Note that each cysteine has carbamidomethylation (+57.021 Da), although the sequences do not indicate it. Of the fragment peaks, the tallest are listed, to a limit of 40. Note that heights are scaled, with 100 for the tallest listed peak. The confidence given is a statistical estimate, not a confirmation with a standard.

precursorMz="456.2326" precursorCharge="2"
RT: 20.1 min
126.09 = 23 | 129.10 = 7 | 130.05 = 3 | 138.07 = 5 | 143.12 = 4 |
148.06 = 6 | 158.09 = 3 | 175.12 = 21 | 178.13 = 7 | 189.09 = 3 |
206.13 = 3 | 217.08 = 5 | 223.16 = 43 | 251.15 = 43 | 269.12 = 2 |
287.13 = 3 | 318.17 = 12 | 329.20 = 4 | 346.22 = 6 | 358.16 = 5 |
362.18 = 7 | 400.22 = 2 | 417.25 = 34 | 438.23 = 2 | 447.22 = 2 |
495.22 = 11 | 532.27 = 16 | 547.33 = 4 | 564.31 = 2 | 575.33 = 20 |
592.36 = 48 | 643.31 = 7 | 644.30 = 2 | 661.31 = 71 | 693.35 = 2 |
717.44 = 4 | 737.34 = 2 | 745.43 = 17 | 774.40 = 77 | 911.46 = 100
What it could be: {"HLEDLER": 0.99}
Mods: none
Elemental formula: C38H62N12O14
Calculated mass: 910.4508 Da
Explained intensity: 70%
Protein: Glideosome-associated protein 45 (GAP45, Q8I5I8)
Protein positions: 94-100
Measured neutral mass: 910.451 Da
Order not shown by the fragments: L5-E6
Annotation:
158.09,y1-NH3
175.12,y1
223.16,a2
251.15,b2
287.13,y2-NH3
358.16,internal LED
362.18,b3-H2O
400.22,y3-NH3
417.25,y3
447.22,precursor-H2O++
495.22,b4
532.27,y4
643.31,y5-H2O
644.30,y5-NH3
661.31,y5
737.34,b6
774.40,y6
911.46,precursor

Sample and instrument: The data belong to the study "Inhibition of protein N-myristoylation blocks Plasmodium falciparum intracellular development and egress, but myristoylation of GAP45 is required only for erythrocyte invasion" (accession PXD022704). Sample: Plasmodium falciparum 3D7. Sample details: strain: 3D7; material: schizont-stage parasites (saponin-lysed infected erythrocytes); treatment: vehicle (DMSO); time: 11 hours labelling, 34 to 45 hours post-invasion; medium: RPMI 1640 with Albumax II; extract: YnMyr-labelled proteins, neutravidin enriched. Peptides were produced with trypsin as the protease. Measurements were performed with Q Exactive as the instrument.